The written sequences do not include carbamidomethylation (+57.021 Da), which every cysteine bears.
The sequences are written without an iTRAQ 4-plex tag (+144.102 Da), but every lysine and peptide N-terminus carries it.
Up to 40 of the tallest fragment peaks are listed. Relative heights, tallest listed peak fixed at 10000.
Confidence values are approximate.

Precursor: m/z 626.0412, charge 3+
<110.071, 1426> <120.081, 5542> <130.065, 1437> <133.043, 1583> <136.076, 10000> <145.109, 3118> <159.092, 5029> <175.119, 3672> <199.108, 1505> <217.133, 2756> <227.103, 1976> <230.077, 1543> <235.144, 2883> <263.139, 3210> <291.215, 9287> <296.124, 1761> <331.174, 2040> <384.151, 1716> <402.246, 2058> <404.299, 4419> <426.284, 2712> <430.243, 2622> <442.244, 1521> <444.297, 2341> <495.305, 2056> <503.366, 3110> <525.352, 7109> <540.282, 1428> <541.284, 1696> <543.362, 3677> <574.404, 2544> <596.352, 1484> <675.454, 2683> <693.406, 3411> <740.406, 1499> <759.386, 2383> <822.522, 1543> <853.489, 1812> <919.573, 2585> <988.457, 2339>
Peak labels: [(291.215, "y1 +K"), (404.299, "y2 +L"), (503.366, "y3 +V"), (574.404, "y4 +A"), (675.454, "y5 +T"), (822.522, "y6 +F"), (919.573, "y7 +P"), (444.297, "b3 +VLS"), (543.362, "b4 +V"), (426.284, "b3-H2O"), (525.352, "b4-H2O"), (199.108, "int. TP"), (227.103, "int. PE"), (120.081, "imm. F"), (145.109, "cleaved tag")]
Likeliest peptide: VLSVPESTPFTAVLK
Confidence: very strong, 99%
Modified residues: only the fixed ones; Monoisotopic mass: 1875.0961 Da; Mass error: +3.0 ppm; Backbone bonds with an ion: 9 of 14; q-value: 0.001; From protein: Ubiquitin-fold modifier 1 (Ufm1, P61961); Position in protein: 20-34; Precursor neutral mass: 1875.102 Da; Order taken from the database: V1-S3, P5-T8

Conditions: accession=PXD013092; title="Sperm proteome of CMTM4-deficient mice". The sample under study is from Mus musculus. The sample: material: sperm; itraq mix: Cmtm4 knockout and wild type. The protease used was trypsin. Instrument = Q Exactive.